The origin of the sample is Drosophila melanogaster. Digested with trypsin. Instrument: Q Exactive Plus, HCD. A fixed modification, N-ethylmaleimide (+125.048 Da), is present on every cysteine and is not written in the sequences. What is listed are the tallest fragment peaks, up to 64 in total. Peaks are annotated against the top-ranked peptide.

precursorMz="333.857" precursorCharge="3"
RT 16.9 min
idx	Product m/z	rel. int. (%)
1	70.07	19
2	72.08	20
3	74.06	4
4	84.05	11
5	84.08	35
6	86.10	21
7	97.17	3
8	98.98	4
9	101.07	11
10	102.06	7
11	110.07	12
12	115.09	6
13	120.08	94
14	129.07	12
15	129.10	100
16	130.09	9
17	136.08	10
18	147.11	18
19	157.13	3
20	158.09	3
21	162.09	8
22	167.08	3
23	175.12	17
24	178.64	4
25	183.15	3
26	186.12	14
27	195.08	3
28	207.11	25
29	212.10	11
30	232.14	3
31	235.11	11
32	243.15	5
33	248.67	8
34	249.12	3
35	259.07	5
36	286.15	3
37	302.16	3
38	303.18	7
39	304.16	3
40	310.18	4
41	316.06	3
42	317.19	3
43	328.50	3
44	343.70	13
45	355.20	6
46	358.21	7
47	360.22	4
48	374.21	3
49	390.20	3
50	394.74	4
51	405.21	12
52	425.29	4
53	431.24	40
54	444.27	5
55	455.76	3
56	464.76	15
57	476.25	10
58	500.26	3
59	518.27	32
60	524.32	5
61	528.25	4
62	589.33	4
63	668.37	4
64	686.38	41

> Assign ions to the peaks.
mz,ion
70.07,immonium P
74.06,immonium T
84.05,immonium E-H2O
84.08,immonium K-NH3
86.10,immonium L/I
101.07,a2
102.06,immonium E
129.07,b2
158.09,a3
175.12,y1
243.15,internal-GGK
286.15,y2-H2O
304.16,y2
310.18,y9+++
343.70,y6++
405.21,y3
455.76,y9-H2O++
464.76,y9++
476.25,y4
524.32,b6
589.33,y5
668.37,y6-H2O
686.38,y6

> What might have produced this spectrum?
AGGKPLATER, 99%